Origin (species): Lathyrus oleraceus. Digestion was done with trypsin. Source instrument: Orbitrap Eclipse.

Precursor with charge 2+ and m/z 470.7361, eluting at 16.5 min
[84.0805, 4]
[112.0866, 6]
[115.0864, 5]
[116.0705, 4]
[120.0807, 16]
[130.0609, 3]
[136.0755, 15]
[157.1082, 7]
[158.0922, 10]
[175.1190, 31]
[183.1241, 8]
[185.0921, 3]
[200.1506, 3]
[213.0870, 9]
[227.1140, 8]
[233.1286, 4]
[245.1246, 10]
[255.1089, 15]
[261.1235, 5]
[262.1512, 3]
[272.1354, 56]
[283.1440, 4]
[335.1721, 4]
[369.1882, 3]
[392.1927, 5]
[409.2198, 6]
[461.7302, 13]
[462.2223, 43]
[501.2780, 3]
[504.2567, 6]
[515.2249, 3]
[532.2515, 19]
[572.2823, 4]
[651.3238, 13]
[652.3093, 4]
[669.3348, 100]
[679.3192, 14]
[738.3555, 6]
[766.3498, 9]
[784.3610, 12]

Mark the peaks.
  112.09 Imm-R-NH3
  120.08 Imm-F
  136.08 Imm-Y
  157.11 y(1)-H2O
  158.09 y(1)-NH3
  175.12 y(1)
  185.09 DP-CO internal
  213.09 DP internal
  233.13 PY-CO internal
  245.12 y(2)-NH3
  255.11 b(2)-NH3
  261.12 PY internal
  262.15 y(2)
  272.14 b(2)
  335.17 y(5) 2+
  369.19 b(3)
  392.19 y(3)-NH3
  409.22 y(3)
  461.73 prec-H2O 2+
  462.22 prec-NH3 2+
  504.26 a(4)
  515.22 b(4)-NH3
  532.25 b(4)
  572.28 y(4)
  651.32 y(5)-H2O
  652.31 y(5)-NH3
  669.33 y(5)
  679.32 b(5)
  738.36 a(6)
  766.35 b(6)
  784.36 y(6)

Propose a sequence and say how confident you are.
1. RDPYFSR 0.99

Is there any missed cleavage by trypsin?
After R1; 1 in total.